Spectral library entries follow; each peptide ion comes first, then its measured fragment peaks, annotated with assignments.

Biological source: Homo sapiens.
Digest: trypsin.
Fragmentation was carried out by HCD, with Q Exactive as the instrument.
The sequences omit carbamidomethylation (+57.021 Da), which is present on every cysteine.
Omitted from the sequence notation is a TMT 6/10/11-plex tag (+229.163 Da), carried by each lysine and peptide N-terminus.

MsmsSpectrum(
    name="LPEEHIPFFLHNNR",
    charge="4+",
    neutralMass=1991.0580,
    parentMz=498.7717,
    data=[(698.393, 100, "b_4"), (343.254, 84, "b_1"), (418.229, 71, "b_5++"), (540.265, 64, "y_4"), (217.134, 59, "PF-CO internal"), (230.170, 55, "cleaved tag"), (245.129, 49, "PF internal"), (569.350, 47, "b_3"), (800.417, 44, "y_6"), (120.081, 42, "Imm-F"), (403.205, 41, "y_3"), (653.347, 33, "y_5"), (315.260, 27, "a_1"), (248.181, 27), (835.453, 26, "b_5"), (670.398, 23, "a_4"), (270.635, 23, "y_4++"), (392.197, 20, "y_6-NH3++"), (175.119, 18, "y_1"), (947.485, 18, "y_7"), (223.155, 18, "HI-CO internal"), (267.109, 17, "EH internal"), (1044.544, 15, "y_8"), (404.232, 14), (376.276, 14), (474.773, 13, "b_6++"), (386.177, 13, "y_3-NH3"), (251.150, 12, "HI internal"), (252.110, 12, "HN internal"), (522.771, 12, "y_8++"), (249.098, 11, "EH-H2O internal"), (541.353, 11, "a_3"), (409.224, 10, "b_5-H2O++"), (466.801, 8), (400.711, 8, "y_6++"), (365.239, 8), (466.300, 8), (474.245, 7, "y_7++"), (289.162, 7, "y_2"), (807.455, 7, "a_5")]
)
Probability correct: 99%

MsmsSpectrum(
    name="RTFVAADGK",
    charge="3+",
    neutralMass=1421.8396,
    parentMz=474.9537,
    data=[(433.297, 100, "y_2"), (230.171, 90, "cleaved tag"), (353.234, 53), (548.325, 48, "y_3"), (617.361, 45, "b_3-NH3"), (248.181, 41), (376.276, 39, "y_1"), (619.362, 38, "y_4"), (495.783, 36, "b_7++"), (470.294, 27, "b_2-NH3"), (120.081, 25, "Imm-F"), (690.398, 23, "y_5"), (633.365, 22), (367.229, 22, "b_4++"), (303.700, 22), (716.431, 21, "b_4-NH3"), (175.119, 19), (402.750, 18, "b_5++"), (317.697, 15, "b_3++"), (388.753, 15), (366.740, 14), (787.464, 14, "b_5-NH3"), (244.163, 14, "b_2++"), (632.864, 12), (705.462, 10, "a_4"), (369.245, 10), (589.365, 10), (990.554, 10, "b_7"), (733.457, 9, "b_4"), (402.258, 8), (576.355, 8), (458.281, 8), (136.076, 8), (344.250, 8), (275.171, 8), (158.092, 8), (272.171, 7), (573.335, 7), (193.639, 7, "b_1++"), (459.790, 7)]
)
Probability correct: 99%

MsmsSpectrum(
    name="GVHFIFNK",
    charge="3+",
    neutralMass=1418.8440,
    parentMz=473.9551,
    data=[(523.319, 100, "b_3"), (120.081, 91, "Imm-F"), (386.260, 88, "b_2"), (262.163, 57, "b_3++"), (637.387, 45, "y_3"), (230.170, 43, "cleaved tag"), (376.276, 37, "y_1"), (358.265, 34, "a_2"), (490.319, 32, "y_2"), (248.165, 31), (495.324, 24, "a_3"), (287.192, 18, "b_1"), (335.697, 13, "b_4++"), (233.165, 12, "FI-CO internal"), (670.388, 9, "b_4"), (750.471, 8, "y_4"), (321.700, 8), (642.392, 7, "a_4"), (505.318, 6), (248.180, 6), (136.076, 5), (522.316, 5), (378.242, 4), (620.363, 3, "y_3-NH3"), (240.168, 3), (487.307, 3), (385.255, 3), (501.287, 2), (259.197, 2, "a_1"), (652.386, 2), (229.167, 1), (637.334, 1), (313.243, 1), (261.159, 1, "FI internal"), (262.149, 1), (176.160, 1), (335.195, 1)]
)
Probability correct: 99%

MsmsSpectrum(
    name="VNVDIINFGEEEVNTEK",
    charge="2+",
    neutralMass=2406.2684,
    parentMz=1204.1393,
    data=[(657.379, 100, "b_4"), (230.171, 61, "cleaved tag"), (770.463, 36, "b_5"), (443.283, 30, "b_2"), (376.277, 27, "y_1"), (329.240, 22, "b_1"), (720.411, 21, "y_4"), (883.548, 18, "b_6"), (301.245, 16, "a_1"), (514.356, 15, "a_3"), (997.591, 15, "b_7"), (1263.629, 14, "y_9"), (1524.742, 14, "y_11"), (606.368, 13, "y_3"), (505.320, 13, "y_2"), (819.479, 12, "y_5"), (542.352, 11, "b_3"), (1410.699, 9, "y_10"), (948.522, 7, "y_6"), (1195.632, 7, "prec-NH3++"), (1637.830, 7, "y_12"), (1750.916, 6, "y_13"), (1077.568, 6, "y_7"), (742.468, 6, "a_5"), (656.375, 5), (1144.660, 5, "b_8"), (703.383, 4, "y_4-NH3"), (1588.806, 4, "b_12"), (1507.720, 4, "y_11-NH3"), (188.160, 4), (329.147, 4, "NVD internal"), (2250.154, 4), (1459.766, 4, "b_11"), (585.395, 4), (1330.721, 3, "b_10"), (855.554, 3, "a_6"), (138.055, 3), (1116.675, 3), (415.288, 3, "a_2"), (176.160, 3)]
)
Probability correct: 99%